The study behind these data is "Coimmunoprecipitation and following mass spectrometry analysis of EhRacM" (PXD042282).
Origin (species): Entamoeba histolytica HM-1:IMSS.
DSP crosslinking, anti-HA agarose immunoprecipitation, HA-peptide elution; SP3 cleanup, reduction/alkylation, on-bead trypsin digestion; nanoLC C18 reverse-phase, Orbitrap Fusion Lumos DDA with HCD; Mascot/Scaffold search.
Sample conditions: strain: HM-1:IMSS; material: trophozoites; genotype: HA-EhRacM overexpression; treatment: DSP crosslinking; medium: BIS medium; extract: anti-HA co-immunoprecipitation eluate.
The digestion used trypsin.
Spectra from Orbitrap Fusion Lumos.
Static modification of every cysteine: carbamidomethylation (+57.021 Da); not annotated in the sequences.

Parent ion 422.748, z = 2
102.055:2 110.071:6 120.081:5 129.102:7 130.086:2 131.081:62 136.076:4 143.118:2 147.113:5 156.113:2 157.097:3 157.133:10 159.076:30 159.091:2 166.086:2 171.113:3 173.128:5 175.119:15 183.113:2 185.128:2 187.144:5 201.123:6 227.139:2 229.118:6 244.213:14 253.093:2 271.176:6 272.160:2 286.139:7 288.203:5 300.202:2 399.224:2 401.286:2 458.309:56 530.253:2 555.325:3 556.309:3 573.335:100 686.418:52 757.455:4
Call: SAIDGLIR [99%]
Formula: C36H65N11O12
Intensity explained: 84%
Bonds covered: 7 of 7
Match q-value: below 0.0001
Measured neutral mass: 843.481 Da
Assignments: a2 at 131.081, internal GL-CO at 143.118, internal AI-CO at 157.133, b2 at 159.076, internal GL at 171.113, y1 at 175.119, internal AI at 185.128, internal ID-CO at 201.123, internal ID at 229.118, y2-NH3 at 271.176, b3 at 272.160, internal IDG at 286.139, y2 at 288.203, internal IDGL at 399.224, y3 at 401.286, y4 at 458.309, y5-H2O at 555.325, y5-NH3 at 556.309, y5 at 573.335, y6 at 686.418, y7 at 757.455